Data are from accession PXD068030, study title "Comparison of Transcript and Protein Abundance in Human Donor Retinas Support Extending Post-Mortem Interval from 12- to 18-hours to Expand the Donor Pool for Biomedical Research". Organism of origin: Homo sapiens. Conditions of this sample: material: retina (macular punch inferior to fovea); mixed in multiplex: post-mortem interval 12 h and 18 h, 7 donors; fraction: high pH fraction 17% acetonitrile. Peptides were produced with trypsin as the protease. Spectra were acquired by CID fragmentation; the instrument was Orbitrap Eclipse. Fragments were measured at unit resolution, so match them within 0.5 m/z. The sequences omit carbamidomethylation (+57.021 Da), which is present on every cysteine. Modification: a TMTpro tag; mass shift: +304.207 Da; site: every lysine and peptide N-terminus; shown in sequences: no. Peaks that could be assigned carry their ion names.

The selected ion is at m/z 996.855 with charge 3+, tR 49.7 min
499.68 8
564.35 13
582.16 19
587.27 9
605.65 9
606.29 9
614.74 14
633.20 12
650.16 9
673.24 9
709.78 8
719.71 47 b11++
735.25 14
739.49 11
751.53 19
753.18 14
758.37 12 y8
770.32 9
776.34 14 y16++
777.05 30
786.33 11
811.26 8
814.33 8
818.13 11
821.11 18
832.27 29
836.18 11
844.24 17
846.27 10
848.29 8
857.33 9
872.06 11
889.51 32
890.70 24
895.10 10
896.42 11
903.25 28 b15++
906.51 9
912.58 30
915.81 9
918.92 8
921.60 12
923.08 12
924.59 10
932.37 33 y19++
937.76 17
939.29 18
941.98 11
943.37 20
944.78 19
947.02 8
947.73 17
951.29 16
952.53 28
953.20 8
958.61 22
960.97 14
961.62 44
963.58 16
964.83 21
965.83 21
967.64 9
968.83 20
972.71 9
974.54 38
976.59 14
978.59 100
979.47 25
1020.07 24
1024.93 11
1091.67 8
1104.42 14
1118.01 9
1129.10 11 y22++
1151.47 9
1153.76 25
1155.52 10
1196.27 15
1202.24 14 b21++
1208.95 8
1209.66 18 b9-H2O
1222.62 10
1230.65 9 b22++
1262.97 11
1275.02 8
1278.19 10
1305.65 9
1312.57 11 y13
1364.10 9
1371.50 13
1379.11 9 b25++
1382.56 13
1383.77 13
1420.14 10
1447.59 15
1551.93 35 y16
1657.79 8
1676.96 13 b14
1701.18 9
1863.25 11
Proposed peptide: AEGLGHEQTPLPAAQAQVQATGPEAGR [confident, 99%]
Modifications: only the fixed ones
Molecular formula: C121[13C]7H207N37[15N]2O43
Matched intensity: 16%
Bond coverage: 9 of 26
Protein: Microtubule-associated protein 6 (MAP6, Q96JE9)
Species: Homo sapiens
Precursor neutral mass: 2987.543 Da
Residues the ladder does not order: A1-G5, H6-Q8, T9-L11, P12-A14, A16-Q19, A20-T21, P23-A25, G26-R27